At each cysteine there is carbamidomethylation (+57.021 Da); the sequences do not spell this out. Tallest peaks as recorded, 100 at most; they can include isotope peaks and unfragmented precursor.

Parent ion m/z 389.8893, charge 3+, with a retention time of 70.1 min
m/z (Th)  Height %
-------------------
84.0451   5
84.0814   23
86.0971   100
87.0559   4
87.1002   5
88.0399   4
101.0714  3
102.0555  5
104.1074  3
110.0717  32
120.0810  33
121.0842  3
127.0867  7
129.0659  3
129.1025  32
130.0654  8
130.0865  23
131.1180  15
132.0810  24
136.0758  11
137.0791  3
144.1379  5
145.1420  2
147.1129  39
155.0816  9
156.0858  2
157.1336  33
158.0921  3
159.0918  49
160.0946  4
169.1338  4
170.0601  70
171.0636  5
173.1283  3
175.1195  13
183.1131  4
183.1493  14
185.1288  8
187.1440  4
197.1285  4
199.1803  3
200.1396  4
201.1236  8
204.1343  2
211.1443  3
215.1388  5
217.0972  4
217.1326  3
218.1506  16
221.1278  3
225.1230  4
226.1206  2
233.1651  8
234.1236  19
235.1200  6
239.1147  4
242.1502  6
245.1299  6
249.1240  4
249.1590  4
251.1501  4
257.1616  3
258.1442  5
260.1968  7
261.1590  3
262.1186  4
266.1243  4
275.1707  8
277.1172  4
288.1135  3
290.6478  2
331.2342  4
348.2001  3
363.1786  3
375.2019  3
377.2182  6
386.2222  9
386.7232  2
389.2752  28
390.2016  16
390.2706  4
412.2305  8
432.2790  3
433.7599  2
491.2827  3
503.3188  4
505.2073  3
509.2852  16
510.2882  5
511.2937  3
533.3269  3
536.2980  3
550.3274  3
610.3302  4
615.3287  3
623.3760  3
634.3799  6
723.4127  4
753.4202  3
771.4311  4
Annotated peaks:
ion	m/z
immonium L/I	86.0971
immonium W	159.0918
y1	147.1129
y1-H2O	129.1025
immonium H	110.0717
y1-NH3	130.0865
immonium K-NH3	84.0814
y2	218.1506
y7^2	386.2222
y2-NH3	201.1236
y6	634.3799
y7-H2O^2	377.2182
immonium L/I iso1	87.1002
y2-H2O	200.1396
y7	771.4311
y3	331.2342
b2-H2O	266.1243
immonium W iso1	160.0946
y4	432.2790
y5	533.3269
y9^2	491.2827
y7-H2O	753.4202
y7^2 iso1	386.7232
y8-H2O^2	433.7599
Putative peptide: WPLHTTTLAK
P(correct): 99%
Also possible: nothing close
Formula: C55H86N14O14
Calculated mass: 1166.6448 Da
Error: +1.1 ppm
Bonds covered: 8 of 9
Organism: Caenorhabditis elegans
Observed mass: 1166.646 Da

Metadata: Species in the dataset: Caenorhabditis elegans and Homo sapiens. Proteolytic enzyme: trypsin. Acquisition details: instrument Q Exactive HF, fragmentation HCD.